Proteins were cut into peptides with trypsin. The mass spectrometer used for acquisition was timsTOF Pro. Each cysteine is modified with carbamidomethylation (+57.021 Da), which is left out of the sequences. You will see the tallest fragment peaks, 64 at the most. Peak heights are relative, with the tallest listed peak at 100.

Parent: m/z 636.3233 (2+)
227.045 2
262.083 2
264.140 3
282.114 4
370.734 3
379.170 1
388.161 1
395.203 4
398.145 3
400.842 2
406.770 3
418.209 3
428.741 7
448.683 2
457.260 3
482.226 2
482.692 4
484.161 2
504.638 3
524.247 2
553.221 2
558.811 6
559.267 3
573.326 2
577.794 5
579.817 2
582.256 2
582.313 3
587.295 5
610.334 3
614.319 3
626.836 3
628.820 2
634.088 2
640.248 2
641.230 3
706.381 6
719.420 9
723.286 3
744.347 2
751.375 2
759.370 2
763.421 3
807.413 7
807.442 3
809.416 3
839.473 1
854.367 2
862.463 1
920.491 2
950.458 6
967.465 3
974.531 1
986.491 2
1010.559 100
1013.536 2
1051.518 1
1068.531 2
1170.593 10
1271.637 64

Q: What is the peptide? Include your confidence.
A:
- TCPGHSTLLTGK (99%)

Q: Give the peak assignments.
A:
  262.083 b2
  379.170 int(PGHS)
  398.145 b4-H2O
  428.741 y8++
  457.260 y9++
  553.221 b5
  640.248 b6
  719.420 y7
  723.286 b7-H2O
  839.473 y8-NH3
  854.367 b8
  967.465 b9
  1010.559 y10
  1068.531 b10
  1170.593 y11
  1271.637 prec

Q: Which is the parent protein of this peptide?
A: Alkaline phosphatase (CCNA_02545, A0A0H3CCE1), residues 71 to 82.

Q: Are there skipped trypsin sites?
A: No, none.

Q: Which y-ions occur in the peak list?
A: y7, y8, y9, y10 and y11.

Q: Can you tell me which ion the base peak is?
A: m/z 1010.559 represents y10, namely the last 10 residues (PGHSTLLTGK), charge 1+.